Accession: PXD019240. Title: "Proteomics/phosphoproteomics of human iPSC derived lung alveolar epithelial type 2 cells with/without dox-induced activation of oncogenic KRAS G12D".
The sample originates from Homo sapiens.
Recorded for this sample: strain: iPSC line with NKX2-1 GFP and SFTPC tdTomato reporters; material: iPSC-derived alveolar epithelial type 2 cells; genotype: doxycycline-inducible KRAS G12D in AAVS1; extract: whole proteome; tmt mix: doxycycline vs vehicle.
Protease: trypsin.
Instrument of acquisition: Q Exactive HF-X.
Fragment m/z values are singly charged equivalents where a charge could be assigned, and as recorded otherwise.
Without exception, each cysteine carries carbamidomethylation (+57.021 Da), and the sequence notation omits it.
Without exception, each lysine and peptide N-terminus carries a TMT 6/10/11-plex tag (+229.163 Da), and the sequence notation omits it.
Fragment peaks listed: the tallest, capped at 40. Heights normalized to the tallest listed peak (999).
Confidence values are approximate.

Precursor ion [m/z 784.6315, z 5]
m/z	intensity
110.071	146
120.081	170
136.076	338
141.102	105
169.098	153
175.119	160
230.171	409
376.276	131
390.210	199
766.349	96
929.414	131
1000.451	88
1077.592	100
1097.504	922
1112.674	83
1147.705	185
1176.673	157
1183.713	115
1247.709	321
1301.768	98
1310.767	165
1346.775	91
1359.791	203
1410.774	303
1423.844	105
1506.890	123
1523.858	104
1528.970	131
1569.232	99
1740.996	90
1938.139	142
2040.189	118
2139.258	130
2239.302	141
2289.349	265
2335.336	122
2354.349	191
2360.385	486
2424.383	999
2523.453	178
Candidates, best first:
1. M[Oxidation]KEIAEAYLGKTVTNAVVTVPAYFNDSQR: 0.99
Modifications: oxidation on M1
Calculated monoisotopic mass: 3918.1170 Da
Precursor mass error: +1.1 ppm
Explained intensity: 76%
Cleavages seen: 14 of 28
Organism: Homo sapiens
Precursor neutral mass: 3918.121 Da
Order taken from the database: M1-E6, G10-K11, T12-T14, N15-A16, V18-V20, F24-D26, S27-Q28
Fragment matches:
ion	m/z
immonium F	120.081
immonium Y	136.076
int. PA-28	141.102
int. PA	169.098
y1	175.119
tag ion	230.171
y3	390.210
y6	766.349
y7	929.414
y8	1000.451
y9	1097.504
b6-64	1112.674
b6	1176.673
b7-64	1183.713
b7	1247.709
b8-64	1346.775
b8	1410.774
b9	1523.858
b11	1938.139
b14	2239.302
b15-64	2289.349
b15-18	2335.336
b16-64	2360.385
b16	2424.383
b17	2523.453